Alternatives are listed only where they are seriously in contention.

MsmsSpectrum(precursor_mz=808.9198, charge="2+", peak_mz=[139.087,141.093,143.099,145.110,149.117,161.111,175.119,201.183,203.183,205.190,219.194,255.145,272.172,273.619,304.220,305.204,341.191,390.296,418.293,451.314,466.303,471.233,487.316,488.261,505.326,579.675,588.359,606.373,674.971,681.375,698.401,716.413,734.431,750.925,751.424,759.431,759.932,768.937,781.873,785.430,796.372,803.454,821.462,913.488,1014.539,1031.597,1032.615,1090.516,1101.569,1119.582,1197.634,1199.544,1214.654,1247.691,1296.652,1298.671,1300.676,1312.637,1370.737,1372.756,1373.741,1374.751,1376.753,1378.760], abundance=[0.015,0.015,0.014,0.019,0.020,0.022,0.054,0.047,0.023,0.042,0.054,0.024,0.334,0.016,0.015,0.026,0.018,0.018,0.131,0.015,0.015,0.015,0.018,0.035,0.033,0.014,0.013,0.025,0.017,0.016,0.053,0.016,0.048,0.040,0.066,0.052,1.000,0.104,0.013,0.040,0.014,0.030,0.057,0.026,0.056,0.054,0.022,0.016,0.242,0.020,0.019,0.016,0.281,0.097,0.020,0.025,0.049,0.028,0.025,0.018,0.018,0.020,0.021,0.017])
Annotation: 175.119 (y1 +R) | 272.172 (y2 +P) | 796.372 (y6) | 1199.544 (y10) | 418.293 (b1 +(itraq8)-L) | 505.326 (b2 +S) | 606.373 (b3 +T) | 734.431 (b4 +Q) | 821.462 (b5 +S) | 1031.597 (b7 +PI) | 255.145 (y2-NH3) | 341.191 (y3-H3PO4) | 488.261 (y4-H3PO4) | 698.401 (y6-H3PO4) | 785.430 (y7-H3PO4) | 913.488 (y8-H3PO4) | 1101.569 (y10-H3PO4) | 487.316 (b2-H2O) | 588.359 (b3-H2O) | 716.413 (b4-H2O) | 803.454 (b5-H2O) | 1247.691 (b9-H3PO4) | 390.296 (a1) | 759.932 (prec-H3PO4²⁺) | 1032.615 (b7 isotope)
Leading candidate: (itraq8)-LSTQSPIFS(ph)PR
P(correct): 0.99
Not ruled out: n/a
Modified residues: an iTRAQ 8-plex tag on the N-terminus and phosphorylation on S9
Theoretical neutral mass: 1615.8278 Da
Matched intensity: 65%
Order taken from the database: P6-I7, F8-S9

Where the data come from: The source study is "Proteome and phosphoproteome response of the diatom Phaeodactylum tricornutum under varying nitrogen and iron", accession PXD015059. Organism(s): Phaeodactylum tricornutum. Sample details: material: cells; fraction: fraction 2. Mass spectrometer used: LTQ Orbitrap Velos.